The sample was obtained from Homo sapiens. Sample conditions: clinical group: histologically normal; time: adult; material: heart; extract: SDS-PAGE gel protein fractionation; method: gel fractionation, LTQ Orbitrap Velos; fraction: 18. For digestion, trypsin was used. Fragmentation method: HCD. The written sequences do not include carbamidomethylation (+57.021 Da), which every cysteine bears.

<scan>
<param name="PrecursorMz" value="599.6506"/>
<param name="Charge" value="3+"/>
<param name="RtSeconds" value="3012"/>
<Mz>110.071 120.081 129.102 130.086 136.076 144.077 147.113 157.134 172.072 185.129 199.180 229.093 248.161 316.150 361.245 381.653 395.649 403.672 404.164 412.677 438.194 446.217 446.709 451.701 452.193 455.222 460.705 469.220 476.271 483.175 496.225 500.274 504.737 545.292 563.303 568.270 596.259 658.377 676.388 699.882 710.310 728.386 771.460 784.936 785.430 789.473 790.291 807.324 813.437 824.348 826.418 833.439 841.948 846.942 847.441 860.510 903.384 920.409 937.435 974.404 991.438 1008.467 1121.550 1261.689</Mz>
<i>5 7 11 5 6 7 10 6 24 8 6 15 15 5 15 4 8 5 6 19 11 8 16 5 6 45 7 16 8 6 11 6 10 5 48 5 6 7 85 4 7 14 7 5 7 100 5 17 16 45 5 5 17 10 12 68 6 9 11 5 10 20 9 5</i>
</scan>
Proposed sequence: [Carbamyl]-NGGLGHMNIALLSDLTK (high)
Modifications: carbamylation on the N-terminus | Precursor error: +2.7 ppm | Protein: Thioredoxin-dependent peroxide reductase, mitochondrial (PRDX3, P30048) | Residues: 150-166 | Protein's organism: Homo sapiens | Precursor neutral mass: 1795.930 Da
Identified fragments:
H immonium	110.071
y1-18	129.102
y1-17	130.086
y1	147.113
int. IA-28	157.134
int. IA	185.129
y2	248.161
int. LSD	316.150
y3	361.245
b8-18^2+	403.672
b8-17^2+	404.164
b8^2+	412.677
b9-17^2+	460.705
b9^2+	469.220
y4	476.271
b10-17^2+	496.225
b10^2+	504.737
y5-18	545.292
y5	563.303
y6-18	658.377
y6	676.388
b7	710.310
y7-18	771.460
y7	789.473
b8-17	807.324
b8	824.348
y8	860.510
b9-17	920.409
b9	937.435
b10-17	991.438
b10	1008.467
b11	1121.550